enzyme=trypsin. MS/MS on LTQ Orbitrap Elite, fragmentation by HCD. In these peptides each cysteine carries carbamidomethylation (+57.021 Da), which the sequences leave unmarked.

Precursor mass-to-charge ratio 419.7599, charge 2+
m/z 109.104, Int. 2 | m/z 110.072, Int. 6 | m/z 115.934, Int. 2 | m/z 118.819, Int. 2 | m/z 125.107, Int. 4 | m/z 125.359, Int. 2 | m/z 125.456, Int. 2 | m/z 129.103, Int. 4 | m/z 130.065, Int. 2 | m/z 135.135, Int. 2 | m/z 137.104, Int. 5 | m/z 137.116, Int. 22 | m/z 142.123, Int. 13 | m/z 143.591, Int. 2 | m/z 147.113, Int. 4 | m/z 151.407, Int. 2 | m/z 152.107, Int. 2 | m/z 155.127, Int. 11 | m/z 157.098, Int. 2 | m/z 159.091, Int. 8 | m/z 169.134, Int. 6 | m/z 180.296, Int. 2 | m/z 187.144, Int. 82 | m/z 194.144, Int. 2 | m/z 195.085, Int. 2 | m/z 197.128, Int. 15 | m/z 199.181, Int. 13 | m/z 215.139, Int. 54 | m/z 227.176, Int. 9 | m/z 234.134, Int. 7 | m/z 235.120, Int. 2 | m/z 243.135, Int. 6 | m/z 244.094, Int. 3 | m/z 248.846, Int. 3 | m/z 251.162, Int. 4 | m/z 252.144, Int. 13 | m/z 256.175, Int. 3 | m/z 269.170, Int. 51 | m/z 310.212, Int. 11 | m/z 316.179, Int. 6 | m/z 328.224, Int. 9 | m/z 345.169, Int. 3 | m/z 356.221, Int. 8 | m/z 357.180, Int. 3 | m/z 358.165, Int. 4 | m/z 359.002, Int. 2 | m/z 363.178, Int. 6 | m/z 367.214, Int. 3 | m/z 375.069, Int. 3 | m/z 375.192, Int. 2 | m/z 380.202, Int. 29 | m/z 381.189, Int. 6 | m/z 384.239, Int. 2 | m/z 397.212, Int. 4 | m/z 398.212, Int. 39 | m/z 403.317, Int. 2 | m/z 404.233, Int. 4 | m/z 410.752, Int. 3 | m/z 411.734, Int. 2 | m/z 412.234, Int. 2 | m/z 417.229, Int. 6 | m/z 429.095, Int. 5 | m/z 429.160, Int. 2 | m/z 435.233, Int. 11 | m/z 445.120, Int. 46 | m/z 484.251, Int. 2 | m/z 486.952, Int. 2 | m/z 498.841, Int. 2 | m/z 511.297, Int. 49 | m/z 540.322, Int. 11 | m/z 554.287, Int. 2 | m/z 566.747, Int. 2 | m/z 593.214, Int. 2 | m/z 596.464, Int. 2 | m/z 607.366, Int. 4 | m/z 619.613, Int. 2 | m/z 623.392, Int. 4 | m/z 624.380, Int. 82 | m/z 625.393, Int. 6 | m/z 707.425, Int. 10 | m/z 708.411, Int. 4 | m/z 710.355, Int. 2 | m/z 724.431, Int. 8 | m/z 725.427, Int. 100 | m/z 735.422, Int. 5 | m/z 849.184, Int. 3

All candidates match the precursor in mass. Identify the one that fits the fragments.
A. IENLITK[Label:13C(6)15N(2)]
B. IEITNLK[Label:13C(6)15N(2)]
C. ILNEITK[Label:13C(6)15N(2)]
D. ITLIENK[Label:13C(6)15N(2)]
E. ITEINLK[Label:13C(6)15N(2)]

ITLIENK[Label:13C(6)15N(2)], option D. b and y ions matched in the spectrum: 5 for A, 4 for B, 4 for C, 8 for D and 4 for E.

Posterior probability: 99%
Interpreted peaks: 155.127 (y1), 269.170 (y2), 398.212 (y3), 511.297 (y4), 624.380 (y5), 725.427 (y6), 215.139 (b2), 328.224 (b3), 137.116 (y1-H2O), 251.162 (y2-H2O), 252.144 (y2-NH3), 380.202 (y3-H2O), 381.189 (y3-NH3), 707.425 (y6-H2O), 197.128 (b2-H2O), 310.212 (b3-H2O), 187.144 (a2), 410.752 (precursor-H2O++), 199.181 (int(LI-CO)), 227.176 (int(LI)), 243.135 (int(IE)), 244.094 (int(EN)), 356.221 (int(LIE)), 357.180 (int(IEN))